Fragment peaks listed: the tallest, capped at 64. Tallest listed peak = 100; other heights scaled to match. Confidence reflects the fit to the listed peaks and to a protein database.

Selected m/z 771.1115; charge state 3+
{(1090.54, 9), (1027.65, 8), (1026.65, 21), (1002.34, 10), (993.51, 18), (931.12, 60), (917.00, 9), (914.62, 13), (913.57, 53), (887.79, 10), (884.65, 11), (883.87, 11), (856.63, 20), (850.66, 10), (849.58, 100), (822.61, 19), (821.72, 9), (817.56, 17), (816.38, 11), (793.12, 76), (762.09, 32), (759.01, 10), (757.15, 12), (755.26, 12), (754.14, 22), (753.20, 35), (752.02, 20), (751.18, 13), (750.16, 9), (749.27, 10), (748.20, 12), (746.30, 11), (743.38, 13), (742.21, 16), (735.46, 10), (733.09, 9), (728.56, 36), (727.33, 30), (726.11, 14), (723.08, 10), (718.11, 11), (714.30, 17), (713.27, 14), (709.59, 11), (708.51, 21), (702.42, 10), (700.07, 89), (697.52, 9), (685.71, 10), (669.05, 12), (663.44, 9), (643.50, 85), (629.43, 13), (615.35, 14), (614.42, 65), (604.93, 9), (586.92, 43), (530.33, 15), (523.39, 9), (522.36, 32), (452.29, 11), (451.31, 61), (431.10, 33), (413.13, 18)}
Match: (tmtpro)-DLEHLM(ox)LLIGELYK(tmtpro) 0.98
Monoisotopic mass: 2310.3154 Da | Mass error: -1.2 ppm | Explained intensity: 54% | Bond coverage: 9 of 13 | Residues the ladder does not order: D1-H4, L5-M6
Peak identities:
| m/z | ion |
|---|---|
| 451.31 | y1 |
| 614.42 | y2 |
| 856.63 | y4 |
| 913.57 | y5 |
| 1026.65 | y6 |
| 757.15 | y10^2+ |
| 530.33 | b6^2+ |
| 586.92 | b7^2+ |
| 643.50 | b8^2+ |
| 700.07 | b9^2+ |
| 728.56 | b10^2+ |
| 793.12 | b11^2+ |
| 849.58 | b12^2+ |
| 931.12 | b13^2+ |
| 452.29 | y1 M+1 |
| 615.35 | y2 M+1 |
| 914.62 | y5 M+1 |
| 1027.65 | y6 M+1 |

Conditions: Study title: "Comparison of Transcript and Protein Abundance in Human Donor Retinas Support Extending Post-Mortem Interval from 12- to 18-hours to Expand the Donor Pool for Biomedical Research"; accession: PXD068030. The sample material stems from Homo sapiens. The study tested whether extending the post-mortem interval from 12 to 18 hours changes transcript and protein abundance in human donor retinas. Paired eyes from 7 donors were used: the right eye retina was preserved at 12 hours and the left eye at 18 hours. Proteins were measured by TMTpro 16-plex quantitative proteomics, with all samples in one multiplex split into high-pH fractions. Experimental condition: material: retina (macular punch inferior to fovea); mixed in multiplex: post-mortem interval 12 h and 18 h, 7 donors; fraction: high pH fraction 33% acetonitrile. Enzyme: trypsin. The instrument in this experiment was Orbitrap Eclipse; ions were fragmented by CID. MS2 resolution: low (0.5 m/z tolerance).